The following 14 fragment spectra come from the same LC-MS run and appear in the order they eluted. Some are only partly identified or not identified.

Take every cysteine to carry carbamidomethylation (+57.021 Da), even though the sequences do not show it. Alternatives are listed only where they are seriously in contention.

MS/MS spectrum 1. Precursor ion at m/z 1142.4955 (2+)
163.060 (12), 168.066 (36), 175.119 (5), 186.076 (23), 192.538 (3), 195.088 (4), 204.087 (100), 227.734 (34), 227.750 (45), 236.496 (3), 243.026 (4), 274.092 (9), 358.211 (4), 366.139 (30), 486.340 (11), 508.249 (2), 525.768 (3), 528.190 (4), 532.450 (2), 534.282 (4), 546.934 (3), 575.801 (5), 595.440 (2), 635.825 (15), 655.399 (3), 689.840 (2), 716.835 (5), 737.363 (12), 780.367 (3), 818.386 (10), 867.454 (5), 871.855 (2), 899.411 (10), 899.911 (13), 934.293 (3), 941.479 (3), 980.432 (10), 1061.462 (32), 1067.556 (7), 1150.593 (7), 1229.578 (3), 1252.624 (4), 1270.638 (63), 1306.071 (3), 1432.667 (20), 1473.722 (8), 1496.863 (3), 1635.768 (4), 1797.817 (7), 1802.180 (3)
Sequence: HGN(+1216.42)ASDVVLR
Certainty: high, 90%
Competing matches: none
Labelled peaks:
168.066,HexNAc-2H2O oxonium
175.119,y1
186.076,HexNAc-H2O oxonium
195.088,b2
204.087,HexNAc oxonium
366.139,HexHexNAc oxonium
486.340,y4
528.190,Hex2HexNAc oxonium
534.282,Y0(2+)
635.825,Y1(2+)
737.363,Y2(2+)
780.367,b8
818.386,Y3(2+)
899.411,Y4(2+)
899.911,Y4(2+) 13C
980.432,Y5(2+)
1067.556,Y0
1270.638,Y1
1473.722,Y2
1635.768,Y3
1797.817,Y4

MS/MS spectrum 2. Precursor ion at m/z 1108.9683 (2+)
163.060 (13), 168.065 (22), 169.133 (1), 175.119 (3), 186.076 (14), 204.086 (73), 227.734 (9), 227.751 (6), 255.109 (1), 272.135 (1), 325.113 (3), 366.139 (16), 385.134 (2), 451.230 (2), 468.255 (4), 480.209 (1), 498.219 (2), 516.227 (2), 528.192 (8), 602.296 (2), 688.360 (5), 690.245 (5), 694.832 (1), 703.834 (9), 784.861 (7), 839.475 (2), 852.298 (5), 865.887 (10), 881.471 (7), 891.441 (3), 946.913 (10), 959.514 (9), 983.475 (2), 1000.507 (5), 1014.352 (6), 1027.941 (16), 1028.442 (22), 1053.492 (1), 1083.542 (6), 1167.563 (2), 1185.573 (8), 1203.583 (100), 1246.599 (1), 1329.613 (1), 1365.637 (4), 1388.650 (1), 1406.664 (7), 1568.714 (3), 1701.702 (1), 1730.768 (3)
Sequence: EDGTLPVN(+1216.42)R
Certainty: high, 90%
Competing matches: none
Labelled peaks:
168.065,HexNAc-2H2O oxonium
175.119,y1
186.076,HexNAc-H2O oxonium
204.086,HexNAc oxonium
272.135,y2-17
366.139,HexHexNAc oxonium
385.134,b4-18
468.255,y4-17
498.219,b5-18
516.227,b5
528.192,Hex2HexNAc oxonium
602.296,Y1(2+)
703.834,Y2(2+)
784.861,Y3(2+)
865.887,Y4(2+)
946.913,Y5(2+)
1000.507,Y0
1203.583,Y1
1406.664,Y2
1568.714,Y3
1730.768,Y4

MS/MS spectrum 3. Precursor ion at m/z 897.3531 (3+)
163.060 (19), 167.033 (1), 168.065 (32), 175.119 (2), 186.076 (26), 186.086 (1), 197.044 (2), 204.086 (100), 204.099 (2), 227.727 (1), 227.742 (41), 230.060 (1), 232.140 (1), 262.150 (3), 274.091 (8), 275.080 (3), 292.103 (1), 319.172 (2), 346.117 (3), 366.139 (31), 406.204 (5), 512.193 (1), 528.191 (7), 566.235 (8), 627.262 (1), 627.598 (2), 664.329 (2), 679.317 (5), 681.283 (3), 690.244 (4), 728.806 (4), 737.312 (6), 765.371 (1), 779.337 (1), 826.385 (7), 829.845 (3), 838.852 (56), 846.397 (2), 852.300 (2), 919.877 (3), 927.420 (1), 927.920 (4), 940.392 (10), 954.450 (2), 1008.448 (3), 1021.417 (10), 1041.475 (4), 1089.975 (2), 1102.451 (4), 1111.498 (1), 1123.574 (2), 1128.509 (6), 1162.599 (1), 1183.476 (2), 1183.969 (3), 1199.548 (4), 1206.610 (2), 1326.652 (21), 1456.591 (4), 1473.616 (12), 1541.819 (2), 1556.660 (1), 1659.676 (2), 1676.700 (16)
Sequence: CNASSQFLCSSGR plus an N-glycan near 1216 Da; its composition is open
Certainty: high, 90%
Competing matches: none
Labelled peaks:
168.065,HexNAc-2H2O oxonium
175.119,y1
186.076,HexNAc-H2O oxonium
186.086,internal-NA
204.086,HexNAc oxonium
232.140,y2
275.080,b2
319.172,y3
346.117,b3
366.139,HexHexNAc oxonium
406.204,y4
528.191,Hex2HexNAc oxonium
566.235,y5
627.262,Y2(3+)
627.598,Y2(3+) 13C
679.317,y6
681.283,Y3(3+)
737.312,Y0(2+)
826.385,y7
838.852,Y1(2+)
940.392,Y2(2+)
954.450,y8
1021.417,Y3(2+)
1041.475,y9
1102.451,Y4(2+)
1128.509,y10
1183.476,Y5(2+)
1183.969,Y5(2+) 13C
1199.548,y11
1473.616,Y0
1676.700,Y1

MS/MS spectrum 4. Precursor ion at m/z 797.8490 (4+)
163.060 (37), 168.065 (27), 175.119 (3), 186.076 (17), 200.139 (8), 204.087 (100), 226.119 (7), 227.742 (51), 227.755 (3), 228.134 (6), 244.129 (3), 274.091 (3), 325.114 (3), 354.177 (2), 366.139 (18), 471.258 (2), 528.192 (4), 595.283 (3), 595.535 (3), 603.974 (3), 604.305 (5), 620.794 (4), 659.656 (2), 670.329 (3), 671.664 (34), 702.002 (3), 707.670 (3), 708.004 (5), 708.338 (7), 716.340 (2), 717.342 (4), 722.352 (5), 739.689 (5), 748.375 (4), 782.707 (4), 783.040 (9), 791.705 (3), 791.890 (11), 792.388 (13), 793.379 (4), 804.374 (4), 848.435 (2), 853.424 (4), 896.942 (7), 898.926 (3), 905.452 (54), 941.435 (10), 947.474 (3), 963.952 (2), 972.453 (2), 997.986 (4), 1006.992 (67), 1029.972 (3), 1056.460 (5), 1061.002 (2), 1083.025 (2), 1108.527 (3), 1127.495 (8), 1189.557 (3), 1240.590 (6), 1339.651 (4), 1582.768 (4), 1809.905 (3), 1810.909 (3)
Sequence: N(+1378.48)ISGVVLADHSGSFHNR
Certainty: high, 90%
Competing matches: none
Labelled peaks:
168.065,HexNAc-2H2O oxonium
175.119,y1
186.076,HexNAc-H2O oxonium
200.139,a2
204.087,HexNAc oxonium
226.119,internal-SGV-18
228.134,b2
244.129,internal-SGV
354.177,b4-18
366.139,HexHexNAc oxonium
471.258,b5
528.192,Hex2HexNAc oxonium
595.283,Y3(4+)
595.535,Y3(4+) 13C
603.974,Y0(3+)
604.305,Y0(3+) 13C
620.794,y11(2+)
670.329,y12(2+)
671.664,Y1(3+)
717.342,y6
748.375,y14(2+)
791.890,y15(2+)
792.388,y15(2+) 13C
793.379,Y3(3+)
804.374,y7
848.435,y16(2+)
905.452,Y0(2+)
941.435,y8
1006.992,Y1(2+)
1056.460,y9
1108.527,Y2(2+)
1127.495,y10
1189.557,Y3(2+)
1240.590,y11
1339.651,y12
1582.768,y15
1809.905,Y0
1810.909,Y0 13C

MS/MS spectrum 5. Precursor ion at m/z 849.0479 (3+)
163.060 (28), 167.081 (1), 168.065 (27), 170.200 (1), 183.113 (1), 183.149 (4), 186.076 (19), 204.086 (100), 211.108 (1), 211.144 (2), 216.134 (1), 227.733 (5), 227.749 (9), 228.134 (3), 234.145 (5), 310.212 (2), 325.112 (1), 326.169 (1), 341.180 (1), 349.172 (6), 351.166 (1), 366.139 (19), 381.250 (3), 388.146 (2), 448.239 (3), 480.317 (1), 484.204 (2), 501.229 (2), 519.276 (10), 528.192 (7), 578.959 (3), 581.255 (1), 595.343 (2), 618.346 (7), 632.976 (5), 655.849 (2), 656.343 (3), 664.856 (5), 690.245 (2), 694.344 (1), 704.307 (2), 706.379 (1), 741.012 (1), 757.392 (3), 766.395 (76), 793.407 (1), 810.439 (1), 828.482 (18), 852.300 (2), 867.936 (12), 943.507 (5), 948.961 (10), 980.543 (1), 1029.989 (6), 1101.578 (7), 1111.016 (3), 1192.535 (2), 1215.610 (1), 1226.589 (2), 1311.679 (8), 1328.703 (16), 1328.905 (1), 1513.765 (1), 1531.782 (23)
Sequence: LN(+1216.42)GTDPIVAVDSK
Certainty: high, 90%
Competing matches: none
Labelled peaks:
168.065,HexNAc-2H2O oxonium
183.149,internal-PI-28
186.076,HexNAc-H2O oxonium
204.086,HexNAc oxonium
211.108,b2-17
211.144,internal-PI
216.134,y2-18
228.134,b2
234.145,y2
310.212,internal-PIV
326.169,internal-DPI
349.172,y3
366.139,HexHexNAc oxonium
381.250,internal-PIVA
388.146,internal-NGTD
448.239,y4
480.317,internal-PIVAV
484.204,b5-17
501.229,b5
519.276,y5
528.192,Hex2HexNAc oxonium
578.959,Y2(3+)
581.255,b6-17
595.343,internal-PIVAVD
618.346,y6
632.976,Y3(3+)
664.856,Y0(2+)
694.344,b7-17
741.012,Y5(3+)
766.395,Y1(2+)
793.407,b8-17
810.439,b8
828.482,y8
867.936,Y2(2+)
943.507,y9
948.961,Y3(2+)
980.543,b10
1029.989,Y4(2+)
1101.578,y11
1111.016,Y5(2+)
1215.610,y12
1328.703,Y0
1531.782,Y1

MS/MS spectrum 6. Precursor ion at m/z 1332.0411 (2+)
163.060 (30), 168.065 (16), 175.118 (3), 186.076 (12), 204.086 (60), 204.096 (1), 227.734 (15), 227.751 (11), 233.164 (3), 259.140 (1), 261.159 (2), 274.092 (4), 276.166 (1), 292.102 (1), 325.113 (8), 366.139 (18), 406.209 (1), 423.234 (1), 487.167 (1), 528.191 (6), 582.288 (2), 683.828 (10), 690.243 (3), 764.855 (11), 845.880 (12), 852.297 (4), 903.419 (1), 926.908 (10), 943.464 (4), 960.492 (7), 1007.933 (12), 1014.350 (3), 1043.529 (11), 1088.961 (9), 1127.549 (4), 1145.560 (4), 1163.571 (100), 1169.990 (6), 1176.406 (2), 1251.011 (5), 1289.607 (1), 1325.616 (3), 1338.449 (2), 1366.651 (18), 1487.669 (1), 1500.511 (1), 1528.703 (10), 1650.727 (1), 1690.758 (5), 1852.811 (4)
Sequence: FLYNFTR plus an N-glycan near 1703 Da; its composition is open
Certainty: high, 90%
Competing matches: none
Labelled peaks:
168.065,HexNAc-2H2O oxonium
175.118,y1
186.076,HexNAc-H2O oxonium
204.086,HexNAc oxonium
233.164,a2
259.140,y2-17
261.159,b2
276.166,y2
366.139,HexHexNAc oxonium
406.209,b3-18
423.234,y3
528.191,Hex2HexNAc oxonium
582.288,Y1(2+)
683.828,Y2(2+)
764.855,Y3(2+)
845.880,Y4(2+)
926.908,Y5(2+)
960.492,Y0
1163.571,Y1
1366.651,Y2
1528.703,Y3
1690.758,Y4
1852.811,Y5

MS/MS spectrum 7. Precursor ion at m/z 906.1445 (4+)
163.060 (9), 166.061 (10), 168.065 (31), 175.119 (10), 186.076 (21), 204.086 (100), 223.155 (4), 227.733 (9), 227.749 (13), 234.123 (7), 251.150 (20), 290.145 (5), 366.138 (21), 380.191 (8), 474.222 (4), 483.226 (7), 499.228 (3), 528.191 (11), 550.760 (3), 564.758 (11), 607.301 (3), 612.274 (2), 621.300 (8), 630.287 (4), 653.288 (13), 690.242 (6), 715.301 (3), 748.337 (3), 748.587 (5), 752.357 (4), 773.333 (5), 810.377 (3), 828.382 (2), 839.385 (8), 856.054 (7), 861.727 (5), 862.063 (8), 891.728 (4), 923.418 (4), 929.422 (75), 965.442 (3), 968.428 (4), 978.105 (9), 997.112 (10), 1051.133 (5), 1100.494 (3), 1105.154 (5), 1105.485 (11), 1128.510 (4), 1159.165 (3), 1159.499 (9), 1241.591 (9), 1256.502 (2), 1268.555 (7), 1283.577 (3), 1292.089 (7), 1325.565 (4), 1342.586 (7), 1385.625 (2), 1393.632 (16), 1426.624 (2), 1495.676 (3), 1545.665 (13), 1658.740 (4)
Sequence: IHESYPTHYLPYN(+1038.38)ESVSFEDR
Certainty: high, 90%
Competing matches: none
Labelled peaks:
168.065,HexNAc-2H2O oxonium
175.119,y1
186.076,HexNAc-H2O oxonium
204.086,HexNAc oxonium
223.155,a2
251.150,b2
290.145,y2
366.138,HexHexNAc oxonium
380.191,b3
474.222,b8-18(2+)
483.226,b8(2+)
499.228,internal-YPTH
528.191,Hex2HexNAc oxonium
564.758,b9(2+)
612.274,b5-18
621.300,b10(2+)
630.287,b5
653.288,y5
752.357,y6
810.377,b7-18
828.382,b7
839.385,y7
861.727,Y0(3+)
862.063,Y0(3+) 13C
929.422,Y1(3+)
965.442,b8
968.428,y8
978.105,Y1+Fuc(3+)
997.112,Y2(3+)
1051.133,Y3(3+)
1105.154,Y4(3+)
1105.485,Y4(3+) 13C
1128.510,b9
1159.165,Y5(3+)
1159.499,Y5(3+) 13C
1241.591,b10
1292.089,Y0(2+)
1325.565,y11-17
1342.586,y11
1393.632,Y1(2+)

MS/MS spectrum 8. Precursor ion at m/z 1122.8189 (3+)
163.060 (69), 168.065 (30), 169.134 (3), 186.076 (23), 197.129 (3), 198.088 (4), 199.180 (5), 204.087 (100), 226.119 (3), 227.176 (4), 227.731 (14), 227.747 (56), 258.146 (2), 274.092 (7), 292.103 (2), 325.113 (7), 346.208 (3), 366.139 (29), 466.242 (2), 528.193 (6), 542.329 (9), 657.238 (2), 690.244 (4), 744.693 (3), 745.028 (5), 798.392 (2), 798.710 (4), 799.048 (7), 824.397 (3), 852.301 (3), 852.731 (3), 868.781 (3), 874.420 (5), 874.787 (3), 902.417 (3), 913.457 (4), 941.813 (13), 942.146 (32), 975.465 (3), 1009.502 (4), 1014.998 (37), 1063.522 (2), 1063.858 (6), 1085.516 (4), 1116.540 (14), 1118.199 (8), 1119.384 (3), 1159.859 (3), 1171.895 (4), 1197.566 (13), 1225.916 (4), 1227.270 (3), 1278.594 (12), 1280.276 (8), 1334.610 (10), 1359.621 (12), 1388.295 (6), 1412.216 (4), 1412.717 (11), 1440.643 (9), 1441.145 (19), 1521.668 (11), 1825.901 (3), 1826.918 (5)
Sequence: unassigned

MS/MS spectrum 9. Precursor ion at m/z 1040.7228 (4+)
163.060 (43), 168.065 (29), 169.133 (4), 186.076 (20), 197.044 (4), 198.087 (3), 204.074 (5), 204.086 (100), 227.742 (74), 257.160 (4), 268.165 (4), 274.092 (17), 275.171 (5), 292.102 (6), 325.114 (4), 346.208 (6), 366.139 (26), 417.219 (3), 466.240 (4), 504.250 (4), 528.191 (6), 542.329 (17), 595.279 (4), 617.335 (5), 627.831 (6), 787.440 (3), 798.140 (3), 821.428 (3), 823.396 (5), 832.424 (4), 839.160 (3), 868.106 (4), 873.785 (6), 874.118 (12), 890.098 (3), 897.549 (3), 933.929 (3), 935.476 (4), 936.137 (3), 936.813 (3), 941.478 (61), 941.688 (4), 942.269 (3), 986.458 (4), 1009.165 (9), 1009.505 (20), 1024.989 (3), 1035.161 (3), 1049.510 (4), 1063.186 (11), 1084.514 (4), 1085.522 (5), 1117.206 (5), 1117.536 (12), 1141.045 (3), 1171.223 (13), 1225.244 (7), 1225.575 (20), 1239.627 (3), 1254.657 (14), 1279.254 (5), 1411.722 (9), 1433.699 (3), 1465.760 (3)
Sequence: GSALHEDIYVLHDNGTLEIPVAQK, glycosylated (about 1541 Da of glycan, composition uncertain)
Certainty: high, 90%
Competing matches: none
Labelled peaks:
168.065,HexNAc-2H2O oxonium
186.076,HexNAc-H2O oxonium
198.087,b3-18
204.086,HexNAc oxonium
257.160,y2-18
268.165,internal-PVA
275.171,y2
346.208,y3
366.139,HexHexNAc oxonium
466.240,b5
528.191,Hex2HexNAc oxonium
542.329,y5
595.279,b6
823.396,b8
873.785,Y0(3+)
874.118,Y0(3+) 13C
941.478,Y1(3+)
986.458,b9
1009.165,Y2(3+)
1009.505,Y2(3+) 13C
1063.186,Y3(3+)
1085.522,b10
1117.206,Y4(3+)
1117.536,Y4(3+) 13C
1171.223,Y5(3+)
1411.722,Y1(2+)

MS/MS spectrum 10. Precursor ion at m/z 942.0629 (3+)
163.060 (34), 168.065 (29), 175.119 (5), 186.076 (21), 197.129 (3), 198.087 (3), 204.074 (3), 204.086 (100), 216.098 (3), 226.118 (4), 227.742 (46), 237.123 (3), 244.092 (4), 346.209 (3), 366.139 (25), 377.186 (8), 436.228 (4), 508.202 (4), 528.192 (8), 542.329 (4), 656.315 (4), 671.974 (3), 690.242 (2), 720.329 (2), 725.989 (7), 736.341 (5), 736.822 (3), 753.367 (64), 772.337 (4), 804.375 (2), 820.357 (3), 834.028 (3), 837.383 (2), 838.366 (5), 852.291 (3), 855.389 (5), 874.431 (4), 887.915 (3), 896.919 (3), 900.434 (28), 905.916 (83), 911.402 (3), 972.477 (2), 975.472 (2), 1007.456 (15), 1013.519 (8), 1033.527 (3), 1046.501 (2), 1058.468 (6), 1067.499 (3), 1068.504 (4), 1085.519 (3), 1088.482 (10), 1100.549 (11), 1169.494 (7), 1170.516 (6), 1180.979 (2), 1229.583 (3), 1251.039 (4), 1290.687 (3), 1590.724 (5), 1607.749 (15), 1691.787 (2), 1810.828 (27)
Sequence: YTN(+1216.42)ESLFPGYNFR
Certainty: high, 90%
Competing matches: none
Labelled peaks:
168.065,HexNAc-2H2O oxonium
175.119,y1
186.076,HexNAc-H2O oxonium
198.087,internal-TN-18
204.086,HexNAc oxonium
216.098,internal-TN
237.123,a2
244.092,internal-NE
366.139,HexHexNAc oxonium
377.186,y6(2+)
436.228,y3
508.202,b4
528.192,Hex2HexNAc oxonium
656.315,y5
671.974,Y2(3+)
725.989,Y3(3+)
736.341,y6-17
753.367,y6
804.375,Y0(2+)
834.028,Y5(3+)
837.383,b7-18
838.366,b7-17
855.389,b7
900.434,y7
905.916,Y1(2+)
1007.456,Y2(2+)
1013.519,y8
1088.482,Y3(2+)
1100.549,y9
1229.583,y10
1607.749,Y0
1810.828,Y1

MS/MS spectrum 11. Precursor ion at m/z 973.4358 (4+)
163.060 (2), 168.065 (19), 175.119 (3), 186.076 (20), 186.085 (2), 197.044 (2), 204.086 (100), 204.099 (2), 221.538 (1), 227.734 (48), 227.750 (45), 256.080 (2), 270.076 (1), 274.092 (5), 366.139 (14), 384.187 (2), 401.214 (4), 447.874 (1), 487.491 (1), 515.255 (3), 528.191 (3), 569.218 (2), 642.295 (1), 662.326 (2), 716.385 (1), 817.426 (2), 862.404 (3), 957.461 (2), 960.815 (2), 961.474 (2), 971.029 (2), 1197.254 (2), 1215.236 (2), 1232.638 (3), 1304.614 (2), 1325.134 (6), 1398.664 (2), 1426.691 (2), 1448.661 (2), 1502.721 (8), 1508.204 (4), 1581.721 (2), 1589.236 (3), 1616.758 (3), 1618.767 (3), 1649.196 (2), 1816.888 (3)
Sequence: SDVLNTSLNPTSQQVAEFNPER plus an N-glycan near 1445 Da; its composition is open
Certainty: high, 90%
Competing matches: none
Labelled peaks:
168.065,HexNAc-2H2O oxonium
175.119,y1
186.076,HexNAc-H2O oxonium
204.086,HexNAc oxonium
366.139,HexHexNAc oxonium
384.187,y3-17
401.214,y3
515.255,y4
528.191,Hex2HexNAc oxonium
662.326,y5
862.404,y7
961.474,y8
1304.614,y11
1325.134,Y1(2+)
1426.691,Y2(2+)
1502.721,y13
1616.758,y14
1816.888,y16

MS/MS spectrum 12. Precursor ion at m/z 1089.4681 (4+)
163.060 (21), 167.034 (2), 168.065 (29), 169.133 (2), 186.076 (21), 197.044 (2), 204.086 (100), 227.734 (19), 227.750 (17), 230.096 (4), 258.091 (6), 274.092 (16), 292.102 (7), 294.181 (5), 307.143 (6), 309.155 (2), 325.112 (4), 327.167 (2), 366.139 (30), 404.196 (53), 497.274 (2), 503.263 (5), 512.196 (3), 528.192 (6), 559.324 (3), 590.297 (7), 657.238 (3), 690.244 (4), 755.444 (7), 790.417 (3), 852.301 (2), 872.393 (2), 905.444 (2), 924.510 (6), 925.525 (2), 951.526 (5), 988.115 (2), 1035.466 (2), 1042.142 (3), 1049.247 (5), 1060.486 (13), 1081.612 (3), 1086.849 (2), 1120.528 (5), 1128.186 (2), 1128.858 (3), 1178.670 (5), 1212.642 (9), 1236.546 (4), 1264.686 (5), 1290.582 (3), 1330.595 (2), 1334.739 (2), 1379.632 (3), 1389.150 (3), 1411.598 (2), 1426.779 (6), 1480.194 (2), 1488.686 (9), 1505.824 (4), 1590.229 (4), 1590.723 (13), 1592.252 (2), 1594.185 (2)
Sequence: NGTSFDIHYGSGSLSGYLSQDTVSVPCK carrying about 1378 Da of N-glycan of unsettled composition
Certainty: high, 90%
Competing matches: none
Labelled peaks:
168.065,HexNAc-2H2O oxonium
186.076,HexNAc-H2O oxonium
204.086,HexNAc oxonium
230.096,internal-PC-28
258.091,internal-PC
307.143,y2
366.139,HexHexNAc oxonium
404.196,y3
503.263,y4
528.192,Hex2HexNAc oxonium
590.297,y5
790.417,y7
872.393,b8
905.444,y8
1035.466,b9
1060.486,Y1(3+)
1120.528,y10
1128.186,Y2(3+)
1236.546,b12
1379.632,y12-17
1488.686,Y0(2+)
1590.229,Y1(2+)
1590.723,Y1(2+) 13C

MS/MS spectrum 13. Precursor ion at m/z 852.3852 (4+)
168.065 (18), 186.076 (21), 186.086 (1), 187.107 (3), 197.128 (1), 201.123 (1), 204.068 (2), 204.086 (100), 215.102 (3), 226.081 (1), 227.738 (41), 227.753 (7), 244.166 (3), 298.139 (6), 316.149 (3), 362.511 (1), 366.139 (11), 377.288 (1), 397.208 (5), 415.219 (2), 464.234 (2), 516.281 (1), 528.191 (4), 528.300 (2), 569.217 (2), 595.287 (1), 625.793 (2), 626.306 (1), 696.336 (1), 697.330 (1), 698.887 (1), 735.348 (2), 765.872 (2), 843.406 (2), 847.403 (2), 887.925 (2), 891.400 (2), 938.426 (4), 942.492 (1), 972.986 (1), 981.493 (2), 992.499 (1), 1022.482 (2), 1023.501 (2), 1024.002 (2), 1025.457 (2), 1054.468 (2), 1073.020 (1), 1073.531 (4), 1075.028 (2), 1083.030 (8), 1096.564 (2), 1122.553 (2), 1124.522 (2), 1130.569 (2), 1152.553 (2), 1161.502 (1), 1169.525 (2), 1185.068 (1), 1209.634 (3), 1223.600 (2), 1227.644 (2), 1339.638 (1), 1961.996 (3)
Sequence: DVTVIEGEVATISCQVNK plus an N-glycan near 1445 Da; its composition is open
Certainty: high, 90%
Competing matches: none
Labelled peaks:
168.065,HexNAc-2H2O oxonium
186.076,HexNAc-H2O oxonium
187.107,a2
201.123,internal-VT
204.086,HexNAc oxonium
215.102,b2
298.139,b3-18
316.149,b3
366.139,HexHexNAc oxonium
397.208,b4-18
415.219,b4
528.191,Hex2HexNAc oxonium
528.300,b5
735.348,y6
765.872,y14-17(2+)
843.406,b8
981.493,Y0(2+)
1083.030,Y1(2+)
1096.564,b11-18
1209.634,b12-18
1227.644,b12
1961.996,Y0

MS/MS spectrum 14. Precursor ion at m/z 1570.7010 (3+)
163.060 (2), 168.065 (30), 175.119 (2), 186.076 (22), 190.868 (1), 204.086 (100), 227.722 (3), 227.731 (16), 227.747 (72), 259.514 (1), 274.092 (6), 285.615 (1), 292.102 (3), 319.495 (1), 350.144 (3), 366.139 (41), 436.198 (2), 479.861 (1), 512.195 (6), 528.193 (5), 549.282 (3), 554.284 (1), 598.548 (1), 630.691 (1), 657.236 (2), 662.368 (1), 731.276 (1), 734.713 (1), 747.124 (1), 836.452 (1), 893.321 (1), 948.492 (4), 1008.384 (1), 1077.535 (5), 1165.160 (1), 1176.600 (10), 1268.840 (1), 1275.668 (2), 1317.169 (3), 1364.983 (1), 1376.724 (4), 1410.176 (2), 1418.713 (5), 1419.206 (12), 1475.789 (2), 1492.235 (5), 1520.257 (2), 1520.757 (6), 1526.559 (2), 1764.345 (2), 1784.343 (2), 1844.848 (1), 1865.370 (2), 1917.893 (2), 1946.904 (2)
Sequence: GSQGQFPLTQNVTVVEGGTAILTCR plus an N-glycan near 2077 Da; its composition is open
Certainty: high, 90%
Competing matches: none
Labelled peaks:
168.065,HexNAc-2H2O oxonium
175.119,y1
186.076,HexNAc-H2O oxonium
204.086,HexNAc oxonium
366.139,HexHexNAc oxonium
436.198,y3
512.195,HexHexNAcFuc oxonium
528.193,Hex2HexNAc oxonium
549.282,y4
662.368,y5
948.492,y9
1077.535,y10
1176.600,y11
1275.668,y12
1317.169,Y0(2+)
1376.724,y13
1418.713,Y1(2+)
1419.206,Y1(2+) 13C
1475.789,y14
1520.257,Y2(2+)
1520.757,Y2(2+) 13C

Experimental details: Proteins were cut into peptides with trypsin. Fragmentation = HCD.